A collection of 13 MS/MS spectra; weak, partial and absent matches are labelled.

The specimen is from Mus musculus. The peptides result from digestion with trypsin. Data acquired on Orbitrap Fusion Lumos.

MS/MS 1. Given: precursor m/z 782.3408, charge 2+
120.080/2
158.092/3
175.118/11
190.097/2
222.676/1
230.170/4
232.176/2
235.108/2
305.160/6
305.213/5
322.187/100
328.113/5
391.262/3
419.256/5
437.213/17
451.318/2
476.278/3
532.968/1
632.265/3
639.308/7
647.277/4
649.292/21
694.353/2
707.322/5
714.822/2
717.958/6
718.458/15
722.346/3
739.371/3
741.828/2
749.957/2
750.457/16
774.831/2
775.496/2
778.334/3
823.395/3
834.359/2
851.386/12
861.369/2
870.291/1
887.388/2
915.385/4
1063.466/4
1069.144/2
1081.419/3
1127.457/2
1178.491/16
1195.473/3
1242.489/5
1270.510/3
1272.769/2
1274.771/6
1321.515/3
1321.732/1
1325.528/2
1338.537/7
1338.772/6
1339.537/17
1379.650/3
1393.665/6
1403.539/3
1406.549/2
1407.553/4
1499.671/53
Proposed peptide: (tmtpro)-NGM(diox)M(ox)EPDDFR
Posterior probability: 90%
Modifications: a TMTpro tag on the N-terminus, dioxidation on M3 and oxidation on M4; Measured neutral mass: 1562.667 Da
Ion assignments: y_2 at 322.187 | y_5 at 649.292 | y_3 at 437.213 | b_8-CH4SO at 1178.491 | b_5-CH4SO at 851.386 | y_1 at 175.118 | b_3 at 639.308 | y_2-NH3 at 305.160 | b_8 at 1242.489 | int PDD at 328.113 | b_1 at 419.256 | cleaved tag at 305.213 | b_5 at 915.385 | b_7-CH4SO at 1063.466 | y_5-NH3 at 632.265 | y_6 at 778.334 | y_9-CH4SO at 1081.419 | b_4-CH4SO at 722.346 | a_1 at 391.262 | b_2 at 476.278 | y_1-NH3 at 158.092 | F immonium at 120.080 | a_5 at 887.388 | b_7 at 1127.457 | y_7-CH4SO at 861.369

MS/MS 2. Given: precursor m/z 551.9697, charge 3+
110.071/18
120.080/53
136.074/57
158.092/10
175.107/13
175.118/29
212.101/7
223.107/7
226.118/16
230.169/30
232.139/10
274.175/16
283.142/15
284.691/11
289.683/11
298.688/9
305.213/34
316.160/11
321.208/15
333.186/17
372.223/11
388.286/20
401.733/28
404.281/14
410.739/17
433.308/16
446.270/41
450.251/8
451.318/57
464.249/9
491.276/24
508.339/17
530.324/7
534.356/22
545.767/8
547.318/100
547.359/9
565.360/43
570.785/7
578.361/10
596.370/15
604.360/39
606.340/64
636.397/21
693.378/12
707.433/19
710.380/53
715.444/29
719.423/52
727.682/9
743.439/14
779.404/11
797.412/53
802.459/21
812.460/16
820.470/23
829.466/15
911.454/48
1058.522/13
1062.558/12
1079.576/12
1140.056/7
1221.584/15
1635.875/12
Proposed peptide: (tmtpro)-KYFNSYTLTGR
Posterior probability: 95%
Other possibilities: K(tmtpro)YFNSYTLTGR [5%]
Too few site-determining ions to place the modification firmly.
Modifications: a TMTpro tag on the N-terminus; Measured neutral mass: 1652.887 Da
Ion assignments, taking the likeliest candidate: y_5 at 547.318 | Y immonium at 136.074 | y_7 at 797.412 | F immonium at 120.080 | y_6 at 710.380 | y_8 at 911.454 | y_4 at 446.270 | cleaved tag at 305.213 | y_1 at 175.118 | a_3 at 715.444 | y_3 at 333.186 | b_1 at 433.308 | y_10 at 1221.584 | b_2 at 596.370 | b_3 at 743.439 | y_9 at 1058.522 | b_2-H2O 2+ at 289.683 | y_7-H2O at 779.404 | b_3 2+ at 372.223 | y_3-NH3 at 316.160 | y_2 at 232.139 | b_2-H2O at 578.361 | y_1-NH3 at 158.092 | b_5-NH3 2+ at 464.249 | b_2 2+ at 298.688

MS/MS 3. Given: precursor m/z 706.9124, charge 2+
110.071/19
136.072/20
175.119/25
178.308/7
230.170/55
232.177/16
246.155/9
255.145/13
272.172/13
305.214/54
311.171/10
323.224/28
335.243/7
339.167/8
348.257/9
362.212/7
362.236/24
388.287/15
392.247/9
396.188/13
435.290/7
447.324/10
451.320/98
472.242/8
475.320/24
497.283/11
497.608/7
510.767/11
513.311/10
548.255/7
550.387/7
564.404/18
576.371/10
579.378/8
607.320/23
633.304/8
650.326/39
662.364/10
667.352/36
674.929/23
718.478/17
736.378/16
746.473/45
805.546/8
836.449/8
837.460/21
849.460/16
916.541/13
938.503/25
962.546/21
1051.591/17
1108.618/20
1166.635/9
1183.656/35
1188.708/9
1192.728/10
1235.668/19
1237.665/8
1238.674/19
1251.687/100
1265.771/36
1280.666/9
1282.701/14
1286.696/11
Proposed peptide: (tmtpro)-GLTGLP(ox)GPAGPR
Posterior probability: 75%
Measured neutral mass: 1411.810 Da
Ion assignments: cleaved tag at 305.214 | b_5 at 746.473 | y_7-NH3 at 650.326 | y_7 at 667.352 | y_10 at 938.503 | y_1 at 175.119 | b_1 at 362.236 | b_2 at 475.320 | y_9 at 837.460 | a_5 at 718.478 | y_11 at 1051.591 | int P(ox)GPAG at 396.188 | b_7 at 916.541 | y_2-NH3 at 255.145 | y_2 at 272.172 | y_5 at 497.283 | b_3 at 576.371 | a_2 at 447.324 | int P(ox)GPA at 339.167

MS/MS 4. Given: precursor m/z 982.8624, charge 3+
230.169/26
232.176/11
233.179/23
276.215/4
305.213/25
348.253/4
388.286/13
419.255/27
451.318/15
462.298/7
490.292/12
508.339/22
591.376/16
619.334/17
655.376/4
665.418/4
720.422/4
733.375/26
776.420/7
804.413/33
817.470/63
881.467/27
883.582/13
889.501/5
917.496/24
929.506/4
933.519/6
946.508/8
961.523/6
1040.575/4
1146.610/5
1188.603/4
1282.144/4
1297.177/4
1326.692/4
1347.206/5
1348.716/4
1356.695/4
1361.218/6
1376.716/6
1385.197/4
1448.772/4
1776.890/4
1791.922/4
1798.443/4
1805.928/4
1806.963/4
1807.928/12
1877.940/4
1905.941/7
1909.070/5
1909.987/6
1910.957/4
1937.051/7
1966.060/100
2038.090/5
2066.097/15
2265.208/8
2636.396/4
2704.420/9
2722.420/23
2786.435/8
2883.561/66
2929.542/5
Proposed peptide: (tmtpro)-NAENAIEALK(tmtpro)E(-h2o)YEPEM(ox)GK(tmtpro)
Posterior probability: 40%
Other possibilities: (tmtpro)-NAENAIE(-h2o)ALK(tmtpro)EYEPEM(ox)GK(tmtpro) [35%]; (tmtpro)-NAENAIEALK(tmtpro)EYE(-h2o)PEM(ox)GK(tmtpro) [10%]
Too few site-determining ions to place the modification firmly.
Measured neutral mass: 2945.565 Da
Ion assignments, taking the likeliest candidate: y_12-CH4SO at 1966.060 | y_5-CH4SO at 817.470 | b_5 at 804.413 | y_5 at 881.467 | b_1 at 419.255 | b_4 at 733.375 | cleaved tag at 305.213 | b_6 at 917.496 | y_2 at 508.339 | b_3 at 619.334 | y_3-CH4SO at 591.376 | y_1 at 451.318 | b_13 at 2066.097 | b_2 at 490.292 | y_6-CH4SO at 946.508 | a_5 at 776.420 | b_12 at 1937.051 | a_2 at 462.298 | p-CH4SO 3+ at 961.523 | a_12 at 1909.070 | a_6 at 889.501 | a_13 at 2038.090 | y_4-CH4SO at 720.422 | y_3 at 655.376

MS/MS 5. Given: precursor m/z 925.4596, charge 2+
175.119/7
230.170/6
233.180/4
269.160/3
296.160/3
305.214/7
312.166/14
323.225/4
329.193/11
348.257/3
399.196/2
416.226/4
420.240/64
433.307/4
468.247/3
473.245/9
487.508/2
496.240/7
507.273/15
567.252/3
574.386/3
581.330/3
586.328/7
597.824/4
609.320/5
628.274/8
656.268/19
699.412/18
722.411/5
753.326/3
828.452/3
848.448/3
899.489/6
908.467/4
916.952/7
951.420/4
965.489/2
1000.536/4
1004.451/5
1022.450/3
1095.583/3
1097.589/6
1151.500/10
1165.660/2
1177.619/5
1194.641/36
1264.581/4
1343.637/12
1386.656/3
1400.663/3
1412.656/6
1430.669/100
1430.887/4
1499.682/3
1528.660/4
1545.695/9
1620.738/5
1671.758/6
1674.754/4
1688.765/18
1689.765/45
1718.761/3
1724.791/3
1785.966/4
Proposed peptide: [+304.2071]-N[+0.9840]SC[+45.9877]PPTAELLGSPGR
Posterior probability: 90%
Measured neutral mass: 1848.905 Da
Ion assignments: y_14 at 1430.669 | b_1 at 420.240 | y_12 at 1194.641 | b_3 at 656.268 | y_7 at 699.412 | b_2 at 507.273 | y_3-NH3 at 312.166 | y_13 at 1343.637 | y_3 at 329.193 | b_8 at 1151.500 | y_5 at 473.245 | a_3 at 628.274 | cleaved tag at 305.214 | y_6 at 586.328 | p-NH3 2+ at 916.952 | int PPTAE at 496.240 | y_1 at 175.119 | y_9 at 899.489 | y_14-H2O at 1412.656 | y_11 at 1097.589 | b_7-H2O at 1004.451 | int PPTAEL at 609.320 | y_12-NH3 at 1177.619 | b_9 at 1264.581 | y_10 at 1000.536 | b_6 at 951.420 | y_4 at 416.226 | y_12 2+ at 597.824 | y_8 at 828.452 | int PPT at 296.160 | b_7 at 1022.450 | b_4 at 753.326 | y_4-NH3 at 399.196

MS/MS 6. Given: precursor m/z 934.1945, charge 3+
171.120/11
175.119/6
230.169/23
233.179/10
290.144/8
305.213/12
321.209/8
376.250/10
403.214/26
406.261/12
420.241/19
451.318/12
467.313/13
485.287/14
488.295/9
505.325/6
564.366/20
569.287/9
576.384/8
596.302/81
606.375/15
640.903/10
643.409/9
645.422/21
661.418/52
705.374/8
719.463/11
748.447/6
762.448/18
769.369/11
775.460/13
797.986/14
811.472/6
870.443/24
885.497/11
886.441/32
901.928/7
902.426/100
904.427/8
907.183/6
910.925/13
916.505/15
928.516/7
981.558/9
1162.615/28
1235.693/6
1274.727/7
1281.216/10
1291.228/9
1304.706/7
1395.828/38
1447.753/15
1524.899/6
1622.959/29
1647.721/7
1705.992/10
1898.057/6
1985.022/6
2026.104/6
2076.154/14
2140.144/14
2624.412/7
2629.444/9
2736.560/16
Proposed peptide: (tmtpro)-TVTIK(tmtpro)EDQVM(ox)QQNPP(ox)K(tmtpro)
Posterior probability: 75%
Measured neutral mass: 2799.562 Da
Ion assignments: y_3 at 661.418 | b_7 at 1395.828 | b_9 at 1622.959 | y_2 at 564.366 | b_8 2+ at 762.448 | b_3 at 606.375 | b_13 at 2140.144 | b_13-CH4SO at 2076.154 | y_4 at 775.460 | b_1 at 406.261 | y_1 at 451.318 | cleaved tag at 305.213 | b_10 2+ at 885.497 | b_4 at 719.463 | b_6 2+ at 640.903 | b_10-CH4SO at 1705.992 | y_3-H2O at 643.409 | b_5 2+ at 576.384 | p-NH3 3+ at 928.516 | b_2 at 505.325 | b_11 at 1898.057 | b_12 at 2026.104

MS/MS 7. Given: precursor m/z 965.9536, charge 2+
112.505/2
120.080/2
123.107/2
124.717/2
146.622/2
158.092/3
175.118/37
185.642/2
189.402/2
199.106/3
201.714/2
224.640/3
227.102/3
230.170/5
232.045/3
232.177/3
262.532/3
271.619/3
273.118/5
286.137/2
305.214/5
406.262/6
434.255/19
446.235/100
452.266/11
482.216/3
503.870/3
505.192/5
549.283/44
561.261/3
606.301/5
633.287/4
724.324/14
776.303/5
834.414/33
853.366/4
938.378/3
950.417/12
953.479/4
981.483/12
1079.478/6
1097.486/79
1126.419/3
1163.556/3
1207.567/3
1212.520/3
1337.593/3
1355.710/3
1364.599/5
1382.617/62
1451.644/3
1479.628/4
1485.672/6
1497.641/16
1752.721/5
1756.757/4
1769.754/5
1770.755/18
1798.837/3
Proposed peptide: (tmtpro)-EDGLDFPEYDGVDR
Posterior probability: 99%
Modifications: a TMTpro tag on the N-terminus; Measured neutral mass: 1929.893 Da
Ion assignments: y_4 at 446.235 | y_9 at 1097.486 | y_12 at 1382.617 | b_2 at 549.283 | y_1 at 175.118 | b_5 at 834.414 | b_1 at 434.255 | y_13 at 1497.641 | y_6 at 724.324 | b_6 at 981.483 | y_8 at 950.417 | a_1 at 406.262 | b_10 at 1485.672 | y_9-H2O at 1079.478 | y_2-NH3 at 273.118 | y_12-H2O at 1364.599 | cleaved tag at 305.214 | int PEYD at 505.192 | b_3 at 606.301 | y_7 at 853.366 | y_13-H2O at 1479.628 | b_8 at 1207.567 | y_5 at 561.261 | y_1-NH3 at 158.092 | y_10 at 1212.520 | int PE at 227.102 | int PE-CO at 199.106 | int DGL at 286.137 | F immonium at 120.080

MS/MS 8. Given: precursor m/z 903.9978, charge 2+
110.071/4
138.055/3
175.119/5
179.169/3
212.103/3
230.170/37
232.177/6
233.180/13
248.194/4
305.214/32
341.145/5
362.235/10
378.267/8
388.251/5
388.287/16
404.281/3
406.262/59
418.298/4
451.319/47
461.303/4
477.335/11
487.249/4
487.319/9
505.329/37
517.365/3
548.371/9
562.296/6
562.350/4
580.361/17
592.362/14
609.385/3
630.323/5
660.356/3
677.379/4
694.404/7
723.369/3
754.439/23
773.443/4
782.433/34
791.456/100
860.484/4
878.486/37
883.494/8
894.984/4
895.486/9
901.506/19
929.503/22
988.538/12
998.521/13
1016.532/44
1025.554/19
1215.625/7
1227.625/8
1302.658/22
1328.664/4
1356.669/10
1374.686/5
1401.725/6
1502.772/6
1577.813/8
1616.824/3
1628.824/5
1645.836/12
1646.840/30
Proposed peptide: (tmtpro)-TVSW(kyn)FSPNEK(tmtpro)
Posterior probability: 90%
Modifications: a TMTpro tag on the N-terminus, oxidation to kynurenine on W4 and a TMTpro tag on K10; Measured neutral mass: 1805.981 Da
Ion assignments: y_4 at 791.456 | b_1 at 406.262 | y_1 at 451.319 | b_6 at 1016.532 | b_2 at 505.329 | y_5 at 878.486 | b_4 at 782.433 | cleaved tag at 305.214 | a_4 at 754.439 | b_5 at 929.503 | y_8 at 1302.658 | a_5 at 901.506 | y_6 at 1025.554 | y_2 at 580.361 | b_3 at 592.362 | b_6-H2O at 998.521 | a_6 at 988.538 | a_2 at 477.335 | b_9 at 1356.669 | b_2-H2O at 487.319 | p-NH3 2+ at 895.486 | a_1 at 378.267 | b_8 at 1227.625 | y_7 at 1215.625 | y_3 at 694.404 | y_9 at 1401.725 | int PNE at 341.145 | y_4-H2O at 773.443 | p-H2O 2+ at 894.984 | y_3-NH3 at 677.379 | y_5-H2O at 860.484 | y_2-H2O at 562.350 | int PN at 212.103

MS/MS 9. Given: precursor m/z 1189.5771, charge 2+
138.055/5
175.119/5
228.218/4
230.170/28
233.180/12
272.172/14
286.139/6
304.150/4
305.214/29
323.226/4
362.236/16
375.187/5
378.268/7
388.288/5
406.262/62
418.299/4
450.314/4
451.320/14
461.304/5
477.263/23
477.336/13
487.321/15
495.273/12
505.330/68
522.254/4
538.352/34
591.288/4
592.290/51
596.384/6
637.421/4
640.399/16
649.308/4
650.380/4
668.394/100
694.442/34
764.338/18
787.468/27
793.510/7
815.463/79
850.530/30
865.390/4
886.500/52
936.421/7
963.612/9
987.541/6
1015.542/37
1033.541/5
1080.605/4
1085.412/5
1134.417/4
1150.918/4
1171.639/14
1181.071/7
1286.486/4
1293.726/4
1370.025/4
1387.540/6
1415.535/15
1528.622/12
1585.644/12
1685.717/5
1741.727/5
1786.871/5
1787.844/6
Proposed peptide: [+304.2071]-GDN[+0.9840]GDTAC[+45.9877]SNEIGVGVSK[+304.2071]
Posterior probability: 90%
Measured neutral mass: 2377.140 Da
Ion assignments: b_3 at 592.290 | y_4 at 694.442 | y_2 at 538.352 | y_6 at 850.530 | cleaved tag at 305.214 | b_2 at 477.263 | b_5 at 764.338 | b_1 at 362.236 | b_11 at 1415.535 | y_1 at 451.320 | b_13 at 1585.644 | b_12 at 1528.622 | y_7 at 963.612 | y_5 at 793.510 | b_7 at 936.421 | p-NH3 2+ at 1181.071 | a_11 at 1387.540 | y_15 at 1786.871 | b_8 at 1085.412 | b_15 at 1741.727 | b_10 at 1286.486 | y_3 at 637.421 | b_4 at 649.308 | b_6 at 865.390 | y_10 at 1293.726

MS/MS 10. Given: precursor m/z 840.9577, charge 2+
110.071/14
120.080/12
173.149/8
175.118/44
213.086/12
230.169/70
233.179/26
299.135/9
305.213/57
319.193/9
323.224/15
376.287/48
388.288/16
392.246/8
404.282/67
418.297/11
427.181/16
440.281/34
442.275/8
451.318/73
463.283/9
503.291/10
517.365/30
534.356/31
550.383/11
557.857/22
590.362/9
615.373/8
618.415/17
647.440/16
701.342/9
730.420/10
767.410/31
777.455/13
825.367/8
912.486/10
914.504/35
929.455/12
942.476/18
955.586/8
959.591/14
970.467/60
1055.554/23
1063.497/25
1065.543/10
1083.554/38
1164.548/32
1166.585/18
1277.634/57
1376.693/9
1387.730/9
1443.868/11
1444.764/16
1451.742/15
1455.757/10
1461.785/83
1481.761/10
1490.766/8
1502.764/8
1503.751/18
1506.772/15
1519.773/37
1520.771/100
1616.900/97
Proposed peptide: [+304.2071]-VLTC[+45.9877]PSNLGTGLR
Posterior probability: 90%
Measured neutral mass: 1679.901 Da
Ion assignments: b_1 at 404.282 | y_12 at 1277.634 | cleaved tag at 305.213 | a_1 at 376.287 | y_1 at 175.118 | y_9 at 914.504 | y_11 at 1164.548 | b_4 at 767.410 | b_2 at 517.365 | y_10 at 1063.497 | b_3 at 618.415 | y_7 at 730.420 | y_5 at 503.291 | b_7 at 1065.543 | b_11-NH3 at 1376.693 | int PSN at 299.135

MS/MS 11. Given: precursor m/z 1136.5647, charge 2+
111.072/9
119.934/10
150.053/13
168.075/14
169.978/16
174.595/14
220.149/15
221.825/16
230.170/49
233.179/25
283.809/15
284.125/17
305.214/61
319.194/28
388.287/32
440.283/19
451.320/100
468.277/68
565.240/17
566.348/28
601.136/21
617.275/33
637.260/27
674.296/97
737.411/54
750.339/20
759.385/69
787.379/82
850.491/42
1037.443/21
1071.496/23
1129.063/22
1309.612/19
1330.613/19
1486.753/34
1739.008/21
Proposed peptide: [+304.2071]-YC[+45.9877]GLPGEYWLGNDK[+304.2071] via the M+3 peak
Posterior probability: 80%
Measured neutral mass: 2271.115 Da (M+3 peak)
Ion assignments: y_1 at 451.320 | b_3 at 674.296 | b_4 at 787.379 | a_4 at 759.385 | b_1 at 468.277 | cleaved tag at 305.214 | y_4 at 737.411 | y_5 at 850.491 | b_2 at 617.275 | y_2 at 566.348 | a_1 at 440.283 | int PGE at 284.125

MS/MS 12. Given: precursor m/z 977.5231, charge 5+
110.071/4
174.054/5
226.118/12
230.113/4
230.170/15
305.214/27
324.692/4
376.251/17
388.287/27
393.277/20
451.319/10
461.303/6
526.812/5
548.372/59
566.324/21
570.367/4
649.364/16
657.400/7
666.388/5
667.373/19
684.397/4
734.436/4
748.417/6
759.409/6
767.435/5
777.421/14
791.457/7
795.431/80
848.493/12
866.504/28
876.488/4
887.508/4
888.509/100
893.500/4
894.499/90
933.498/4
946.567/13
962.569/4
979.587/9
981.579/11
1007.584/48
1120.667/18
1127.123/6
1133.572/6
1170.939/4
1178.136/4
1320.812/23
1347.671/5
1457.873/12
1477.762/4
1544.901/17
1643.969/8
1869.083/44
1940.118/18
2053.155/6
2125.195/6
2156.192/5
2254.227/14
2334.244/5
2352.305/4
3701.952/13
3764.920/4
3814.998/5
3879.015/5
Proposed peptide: (tmtpro)-AWTQVLLGQAEDK(tmtpro)AEVDM(ox)DTDAPQVSHK(tmtpro)PGGEPK(tmtpro) via the M+3 peak
Posterior probability: 30%
Other possibilities: (tmtpro)-AW(ox)TQVLLGQAEDK(tmtpro)AEVDMDTDAPQVSHK(tmtpro)PGGEPK(tmtpro) via the M+3 peak [30%]; (tmtpro)-AWTQ(deam)VLLGQAEDK(tmtpro)AEVDM(ox)DTDAPQVSHK(tmtpro)PGGEPK(tmtpro) via the M+2 peak [20%]; (tmtpro)-AWTQVLLGQ(deam)AEDK(tmtpro)AEVDM(ox)DTDAPQVSHK(tmtpro)PGGEPK(tmtpro) via the M+2 peak [10%]
Measured neutral mass: 4882.579 Da (M+3 peak)
Ion assignments, taking the likeliest candidate: y_6 at 888.509 | y_2 at 548.372 | y_12 at 1869.083 | cleaved tag at 305.214 | y_7 at 1320.812 | y_13 at 1940.118 | y_9 at 1544.901 | b_1 at 376.251 | y_8 at 1457.873 | int PQVSHK(tmtpro) at 981.579 | y_1 at 451.319 | y_10 at 1643.969 | int SHK(tmtpro) at 657.400 | y_5 at 791.457 | int AEDK(tmtpro) at 748.417 | y_15 at 2156.192 | y_4 at 734.436 | y_27 at 3764.920 | H immonium at 110.071

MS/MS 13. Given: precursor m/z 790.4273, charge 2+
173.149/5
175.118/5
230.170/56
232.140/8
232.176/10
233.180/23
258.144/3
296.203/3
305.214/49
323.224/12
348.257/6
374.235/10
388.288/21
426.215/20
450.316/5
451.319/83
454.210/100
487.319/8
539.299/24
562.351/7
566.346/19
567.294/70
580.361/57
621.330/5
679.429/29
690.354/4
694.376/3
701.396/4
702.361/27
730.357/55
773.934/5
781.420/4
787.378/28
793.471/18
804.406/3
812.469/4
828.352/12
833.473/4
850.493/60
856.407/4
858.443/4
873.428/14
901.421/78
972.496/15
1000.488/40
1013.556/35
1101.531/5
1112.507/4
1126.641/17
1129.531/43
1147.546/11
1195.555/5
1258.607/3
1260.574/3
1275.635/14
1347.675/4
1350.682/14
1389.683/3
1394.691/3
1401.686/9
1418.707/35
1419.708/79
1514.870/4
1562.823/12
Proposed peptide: [+304.2071]-C[+45.9877]LYGNVEK[+304.2071]
Posterior probability: 90%
Measured neutral mass: 1578.840 Da
Ion assignments: b_1 at 454.210 | y_1 at 451.319 | b_5 at 901.421 | b_2 at 567.294 | y_5 at 850.493 | y_2 at 580.361 | b_3 at 730.357 | cleaved tag at 305.214 | b_7 at 1129.531 | b_6 at 1000.488 | y_6 at 1013.556 | y_3 at 679.429 | b_4 at 787.378 | a_3 at 702.361 | a_2 at 539.299 | a_1 at 426.215 | y_4 at 793.471 | y_7 at 1126.641 | a_6 at 972.496 | a_5 at 873.428 | y_2-H2O at 562.351 | a_7 at 1101.531 | b_7-NH3 at 1112.507 | p-H2O 2+ at 781.420 | y_5-NH3 at 833.473